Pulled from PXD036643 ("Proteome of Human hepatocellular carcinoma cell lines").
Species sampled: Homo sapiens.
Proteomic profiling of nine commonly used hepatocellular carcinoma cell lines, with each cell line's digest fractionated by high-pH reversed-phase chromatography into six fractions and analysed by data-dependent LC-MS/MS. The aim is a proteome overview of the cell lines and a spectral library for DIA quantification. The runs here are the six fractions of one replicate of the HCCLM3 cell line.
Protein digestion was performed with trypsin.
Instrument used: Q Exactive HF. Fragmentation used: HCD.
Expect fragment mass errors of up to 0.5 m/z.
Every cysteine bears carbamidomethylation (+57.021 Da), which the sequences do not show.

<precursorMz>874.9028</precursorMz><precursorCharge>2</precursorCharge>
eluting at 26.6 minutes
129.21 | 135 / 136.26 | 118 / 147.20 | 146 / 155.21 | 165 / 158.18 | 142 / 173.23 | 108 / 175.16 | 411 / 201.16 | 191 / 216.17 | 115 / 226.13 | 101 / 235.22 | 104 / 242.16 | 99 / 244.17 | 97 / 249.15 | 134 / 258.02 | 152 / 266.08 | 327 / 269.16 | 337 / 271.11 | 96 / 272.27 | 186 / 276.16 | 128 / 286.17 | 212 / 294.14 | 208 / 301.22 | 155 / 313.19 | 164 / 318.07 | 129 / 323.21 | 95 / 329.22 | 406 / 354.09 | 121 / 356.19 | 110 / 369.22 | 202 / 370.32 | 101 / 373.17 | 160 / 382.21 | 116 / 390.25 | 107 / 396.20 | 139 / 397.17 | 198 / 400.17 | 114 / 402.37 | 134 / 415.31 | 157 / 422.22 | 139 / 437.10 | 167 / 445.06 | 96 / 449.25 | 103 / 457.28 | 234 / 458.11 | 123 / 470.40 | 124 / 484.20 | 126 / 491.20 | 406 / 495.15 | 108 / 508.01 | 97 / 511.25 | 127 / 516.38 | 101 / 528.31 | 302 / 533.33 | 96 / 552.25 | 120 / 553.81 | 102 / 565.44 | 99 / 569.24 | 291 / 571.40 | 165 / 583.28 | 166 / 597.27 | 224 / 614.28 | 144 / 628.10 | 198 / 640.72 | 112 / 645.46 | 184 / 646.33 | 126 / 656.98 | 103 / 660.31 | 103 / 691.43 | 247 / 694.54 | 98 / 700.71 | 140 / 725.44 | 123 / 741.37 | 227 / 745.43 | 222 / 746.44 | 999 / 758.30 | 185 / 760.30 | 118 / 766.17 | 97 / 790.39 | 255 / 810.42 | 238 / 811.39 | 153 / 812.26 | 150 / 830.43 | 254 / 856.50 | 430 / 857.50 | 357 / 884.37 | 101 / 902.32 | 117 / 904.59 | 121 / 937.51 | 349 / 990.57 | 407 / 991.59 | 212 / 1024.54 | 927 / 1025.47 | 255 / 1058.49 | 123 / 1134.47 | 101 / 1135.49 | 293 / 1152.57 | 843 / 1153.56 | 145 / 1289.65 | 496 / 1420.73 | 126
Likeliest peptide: AEQMHQSFVAETSQR (prob. 0.99)
PTMs: none; Formula: C72H113N23O26S; Calculated monoisotopic mass: 1747.7948 Da; Mass error: -2.1 ppm; Explained intensity: 34%; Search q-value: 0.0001; From protein: Centromere protein F (CENPF, P49454); Organism: Homo sapiens; Stretches of unproven order: A1-E2, A10-E11, S13-Q14
Ion assignments:
y1	175.16
y3	390.25
y4	491.20
y6	691.43
y7	790.39
y8	937.51
y9	1024.54
y10	1152.57
y11	1289.65
y11²⁺	645.46
y12	1420.73
b2	201.16
b3	329.22
b5	597.27
b6	725.44
b9	1058.49
y2-NH3	286.17
y3-NH3	373.17
a3	301.22
a5	569.24
y9 isotope	1025.47
y10 isotope	1153.56